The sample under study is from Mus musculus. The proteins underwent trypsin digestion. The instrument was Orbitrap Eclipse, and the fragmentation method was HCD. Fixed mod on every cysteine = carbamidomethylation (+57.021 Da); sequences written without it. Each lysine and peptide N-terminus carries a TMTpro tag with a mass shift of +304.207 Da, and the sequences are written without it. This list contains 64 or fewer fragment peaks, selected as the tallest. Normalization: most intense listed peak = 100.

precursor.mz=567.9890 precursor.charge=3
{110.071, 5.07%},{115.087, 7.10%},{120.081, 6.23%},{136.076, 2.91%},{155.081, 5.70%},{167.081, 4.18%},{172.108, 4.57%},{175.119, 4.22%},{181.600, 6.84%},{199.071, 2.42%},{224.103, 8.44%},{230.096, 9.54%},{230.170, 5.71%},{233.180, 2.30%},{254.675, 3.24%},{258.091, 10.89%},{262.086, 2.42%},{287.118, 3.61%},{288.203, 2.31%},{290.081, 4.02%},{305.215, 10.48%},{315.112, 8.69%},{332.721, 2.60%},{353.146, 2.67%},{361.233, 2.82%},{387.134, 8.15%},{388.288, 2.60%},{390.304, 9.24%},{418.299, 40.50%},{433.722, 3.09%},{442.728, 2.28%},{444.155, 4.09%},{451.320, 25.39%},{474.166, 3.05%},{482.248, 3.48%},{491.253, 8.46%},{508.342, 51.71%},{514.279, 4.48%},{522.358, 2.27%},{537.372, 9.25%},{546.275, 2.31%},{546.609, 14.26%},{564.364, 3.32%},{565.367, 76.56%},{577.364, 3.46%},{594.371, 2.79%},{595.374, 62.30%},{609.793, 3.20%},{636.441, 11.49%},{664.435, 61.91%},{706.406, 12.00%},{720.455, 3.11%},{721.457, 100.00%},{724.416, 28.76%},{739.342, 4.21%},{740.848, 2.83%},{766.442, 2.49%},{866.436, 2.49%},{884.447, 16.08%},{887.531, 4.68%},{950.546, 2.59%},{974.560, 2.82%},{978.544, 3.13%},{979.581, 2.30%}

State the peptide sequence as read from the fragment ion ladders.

The precursor appears at m/z 567.9890 with charge 3+; its neutral mass is 1700.945 Da.

y ions, from the C-terminus, starting at water plus a proton (19.018):
y1 451.320: +432.302 = K(+304.21)
y2 508.342: +57.022 = G
y3 595.374: +87.032 = S
y4 724.416: +129.042 = E
y5 884.447: +160.031 = C(+57.02)
From the end of the y ladder to the whole peptide (MH+): 817.51 = a gap (residues unknown)

b series, N-terminal end first, starting from the mass of a proton (1.007):
b1 418.299: +417.292 = L/I with the terminal +304.21
b2 565.367: +147.068 = F
b3 664.435: +99.068 = V
b4 721.457: +57.022 = G
b6 978.544: +257.087 = a gap, perhaps C(+57.02) + P, or E + Q

Across the two ladders, b 721.457 to the complement of y 884.447: 97.06 = P

Sequence matched: LFVGPCESGK (theoretical mass 1700.942 Da). The masses do not tell L from I, so that choice is not read from the ladders.

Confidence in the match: secure, 99%
Peak identities: 120.081 = Imm-F | 155.081 = internal GP | 230.096 = internal PC-CO | 254.675 = y2++ | 258.091 = internal PC | 262.086 = internal CE-CO | 290.081 = internal CE | 305.215 = tag ion | 315.112 = internal GPC | 387.134 = internal PCE | 390.304 = a1 | 418.299 = b1 | 433.722 = y5-H2O++ | 442.728 = y5++ | 444.155 = internal GPCE | 451.320 = y1 | 474.166 = internal PCES | 482.248 = y6-H2O++ | 491.253 = y6++ | 508.342 = y2 | 537.372 = a2 | 565.367 = b2 | 577.364 = y3-H2O | 595.374 = y3 | 636.441 = a3 | 664.435 = b3 | 706.406 = y4-H2O | 721.457 = b4 | 724.416 = y4 | 866.436 = y5-H2O | 884.447 = y5 | 950.546 = a6 | 978.544 = b6